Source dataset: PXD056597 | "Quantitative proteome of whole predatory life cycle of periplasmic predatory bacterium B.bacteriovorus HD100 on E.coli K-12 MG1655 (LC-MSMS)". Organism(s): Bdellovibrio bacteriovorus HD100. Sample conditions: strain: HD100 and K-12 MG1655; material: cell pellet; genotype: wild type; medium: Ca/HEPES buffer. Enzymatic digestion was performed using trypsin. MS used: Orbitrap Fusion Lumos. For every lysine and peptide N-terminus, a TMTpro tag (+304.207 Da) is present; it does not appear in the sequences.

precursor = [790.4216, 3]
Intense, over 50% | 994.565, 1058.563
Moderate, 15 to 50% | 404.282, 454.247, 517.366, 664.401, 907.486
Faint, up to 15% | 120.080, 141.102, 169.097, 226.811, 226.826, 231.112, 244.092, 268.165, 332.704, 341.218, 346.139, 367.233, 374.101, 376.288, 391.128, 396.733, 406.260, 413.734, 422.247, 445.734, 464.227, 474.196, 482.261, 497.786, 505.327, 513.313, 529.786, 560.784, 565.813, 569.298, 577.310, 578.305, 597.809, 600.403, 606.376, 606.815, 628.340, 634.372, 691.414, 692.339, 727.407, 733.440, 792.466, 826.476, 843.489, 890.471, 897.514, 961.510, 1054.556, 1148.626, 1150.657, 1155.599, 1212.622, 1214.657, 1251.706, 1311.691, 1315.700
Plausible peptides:
1. VLM[+15.9949]QDFTGVPAVVDLAAM[+15.9949]R, high
PTMs: oxidation on M3 and oxidation on M18; Theoretical neutral mass: 2368.2455 Da; Precursor mass error: -1.1 ppm; Cleavages seen: 14 of 18; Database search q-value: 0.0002; Species: Bdellovibrio bacteriovorus
Peak assignments:
y4	464.227
y5	577.310
y6	692.339
y8	890.471
y9	961.510
y10	1058.563
y10++	529.786
y12	1214.657
y13	1315.700
b1	404.282
b2	517.366
b3	664.401
b4	792.466
b5	907.486
b6	1054.556
b7	1155.599
b8	1212.622
b9	1311.691
y5-CH4SO	513.313
y6-CH4SO	628.340
y7-CH4SO	727.407
y8-CH4SO	826.476
y9-CH4SO	897.514
y10-CH4SO	994.565
y10-CH4SO++	497.786
y12-CH4SO	1150.657
y13-CH4SO	1251.706
b3-CH4SO	600.403
b5-CH4SO	843.489
b8-CH4SO	1148.626
a1	376.288
internal PA-CO	141.102
internal PA	169.097
internal QD	244.092
internal VPA	268.165
internal VPAV	367.233
internal M[+15.9949]QD	391.128
internal PAVVD	482.261
immonium F	120.080